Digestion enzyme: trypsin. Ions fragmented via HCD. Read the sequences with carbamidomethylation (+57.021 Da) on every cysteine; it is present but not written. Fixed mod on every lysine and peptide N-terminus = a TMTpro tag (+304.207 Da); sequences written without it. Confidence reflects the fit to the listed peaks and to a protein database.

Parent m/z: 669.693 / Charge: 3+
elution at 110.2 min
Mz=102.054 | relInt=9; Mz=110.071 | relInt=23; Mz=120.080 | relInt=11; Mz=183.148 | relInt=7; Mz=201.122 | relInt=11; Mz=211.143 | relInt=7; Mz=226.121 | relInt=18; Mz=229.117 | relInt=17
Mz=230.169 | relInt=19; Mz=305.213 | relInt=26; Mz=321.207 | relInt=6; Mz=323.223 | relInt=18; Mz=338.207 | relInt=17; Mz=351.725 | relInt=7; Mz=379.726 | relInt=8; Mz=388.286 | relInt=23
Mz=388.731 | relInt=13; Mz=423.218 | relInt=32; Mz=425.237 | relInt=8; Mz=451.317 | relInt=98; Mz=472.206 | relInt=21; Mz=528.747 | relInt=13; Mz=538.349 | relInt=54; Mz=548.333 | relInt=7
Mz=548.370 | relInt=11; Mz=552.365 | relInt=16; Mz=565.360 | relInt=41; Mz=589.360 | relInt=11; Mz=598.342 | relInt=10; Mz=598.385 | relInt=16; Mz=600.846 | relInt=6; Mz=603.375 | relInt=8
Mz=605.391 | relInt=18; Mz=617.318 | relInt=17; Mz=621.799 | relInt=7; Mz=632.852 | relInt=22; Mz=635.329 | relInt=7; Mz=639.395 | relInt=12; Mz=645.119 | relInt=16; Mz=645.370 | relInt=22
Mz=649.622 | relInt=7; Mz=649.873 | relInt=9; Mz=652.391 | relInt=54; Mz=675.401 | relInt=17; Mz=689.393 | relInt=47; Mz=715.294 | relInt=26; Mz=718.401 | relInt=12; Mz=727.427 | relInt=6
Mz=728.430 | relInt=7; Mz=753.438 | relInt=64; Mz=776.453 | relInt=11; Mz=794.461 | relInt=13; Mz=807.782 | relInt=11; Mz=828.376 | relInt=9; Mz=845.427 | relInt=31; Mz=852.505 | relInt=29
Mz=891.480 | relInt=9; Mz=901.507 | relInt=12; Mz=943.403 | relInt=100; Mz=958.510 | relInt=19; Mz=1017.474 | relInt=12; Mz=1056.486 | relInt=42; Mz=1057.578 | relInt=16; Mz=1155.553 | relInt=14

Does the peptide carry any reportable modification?
Yes, the following: phosphorylation on S1.

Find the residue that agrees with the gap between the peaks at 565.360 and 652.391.
That is a gap of 87.031, so it matches serine (S) (residue mass 87.032).

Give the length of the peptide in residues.
Length: 13 residues.

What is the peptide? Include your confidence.
S(ph)GGELDIVVTSNK (0.85)

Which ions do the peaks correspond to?
943.403 is b6, 451.317 is y1, 753.438 is y4, 652.391 is y3, 1056.486 is b7, 565.360 is y2, 845.427 is b6-H3PO4, 852.505 is y5, 305.213 is cleaved tag, 715.294 is b4, 472.206 is b1, 958.510 is b7-H3PO4, 229.117 is int(LD), 617.318 is b4-H3PO4, 1057.578 is b8-H3PO4, 1155.553 is b8, 201.122 is int(VT), 828.376 is b5, 102.054 is imm. E, 548.333 is y2-NH3